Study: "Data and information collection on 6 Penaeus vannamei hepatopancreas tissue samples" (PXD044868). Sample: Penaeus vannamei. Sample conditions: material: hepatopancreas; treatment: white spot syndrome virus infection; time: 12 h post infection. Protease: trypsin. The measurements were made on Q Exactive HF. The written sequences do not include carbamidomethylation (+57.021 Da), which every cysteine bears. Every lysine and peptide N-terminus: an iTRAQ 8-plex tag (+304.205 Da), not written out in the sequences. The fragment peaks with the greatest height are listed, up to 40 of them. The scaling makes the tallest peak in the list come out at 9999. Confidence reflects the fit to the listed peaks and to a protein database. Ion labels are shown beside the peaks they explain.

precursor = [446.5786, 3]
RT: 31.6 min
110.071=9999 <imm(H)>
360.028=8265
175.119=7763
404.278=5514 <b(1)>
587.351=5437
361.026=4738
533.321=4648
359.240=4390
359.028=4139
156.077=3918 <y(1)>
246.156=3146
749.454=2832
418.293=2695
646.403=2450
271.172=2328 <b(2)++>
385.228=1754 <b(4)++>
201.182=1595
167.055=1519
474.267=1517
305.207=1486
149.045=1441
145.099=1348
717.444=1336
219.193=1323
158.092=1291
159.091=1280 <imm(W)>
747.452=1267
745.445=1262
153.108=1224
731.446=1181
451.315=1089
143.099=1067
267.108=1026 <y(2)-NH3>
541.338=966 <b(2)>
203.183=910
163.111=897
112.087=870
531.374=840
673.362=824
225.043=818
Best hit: VHVEWVQH (probable)
Mods: only the fixed ones; Chemical formula: C55[13C]7H92N17[15N]O15; Monoisotopic mass: 1336.7195 Da; Error: -4.1 ppm; Cleavages seen: 4 of 7; Species: Penaeus vannamei; Measured neutral mass: 1336.714 Da; Cleavage: one end was not made by the enzyme